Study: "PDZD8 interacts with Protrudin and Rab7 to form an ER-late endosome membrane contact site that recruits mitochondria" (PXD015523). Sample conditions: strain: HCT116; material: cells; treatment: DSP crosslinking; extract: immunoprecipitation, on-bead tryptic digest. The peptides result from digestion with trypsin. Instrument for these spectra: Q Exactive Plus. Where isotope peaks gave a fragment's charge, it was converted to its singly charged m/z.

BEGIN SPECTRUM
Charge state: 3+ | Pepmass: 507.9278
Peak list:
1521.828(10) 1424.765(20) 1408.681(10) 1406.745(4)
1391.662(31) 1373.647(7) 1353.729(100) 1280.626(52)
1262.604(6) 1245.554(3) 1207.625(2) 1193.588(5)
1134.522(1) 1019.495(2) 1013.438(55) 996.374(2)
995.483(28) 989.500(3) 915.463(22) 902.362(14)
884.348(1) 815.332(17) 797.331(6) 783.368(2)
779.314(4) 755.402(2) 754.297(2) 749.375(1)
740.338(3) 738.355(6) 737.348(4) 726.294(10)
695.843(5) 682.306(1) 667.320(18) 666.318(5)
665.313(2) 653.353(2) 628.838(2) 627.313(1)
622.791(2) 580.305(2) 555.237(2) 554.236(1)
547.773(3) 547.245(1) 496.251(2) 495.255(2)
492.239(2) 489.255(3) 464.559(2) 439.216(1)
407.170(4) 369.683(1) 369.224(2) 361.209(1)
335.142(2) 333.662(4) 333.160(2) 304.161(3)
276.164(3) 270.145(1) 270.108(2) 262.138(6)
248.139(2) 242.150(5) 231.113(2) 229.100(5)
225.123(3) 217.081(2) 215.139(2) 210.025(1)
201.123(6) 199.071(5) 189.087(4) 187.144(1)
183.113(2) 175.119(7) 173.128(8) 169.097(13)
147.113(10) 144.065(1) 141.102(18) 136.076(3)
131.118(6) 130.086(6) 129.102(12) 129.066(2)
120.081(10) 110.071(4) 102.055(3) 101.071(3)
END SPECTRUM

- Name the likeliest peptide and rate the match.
  IQSGFSFKEHVDK
Estimated confidence: 0.99

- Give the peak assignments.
  147.113 = y1, 262.138 = y2, 361.209 = y3, 627.313 = y5, 755.402 = y6, 989.500 = y8, 495.255 = y8^2, 1193.588 = y10, 1280.626 = y11, 1408.681 = y12, 242.150 = b2, 129.102 = y1-18, 130.086 = y1-17, 1262.604 = y11-18, 1391.662 = y12-17, 695.843 = y12-18^2, 225.123 = b2-17, 101.071 = immonium Q, 102.055 = immonium E, 110.071 = immonium H, 120.081 = immonium F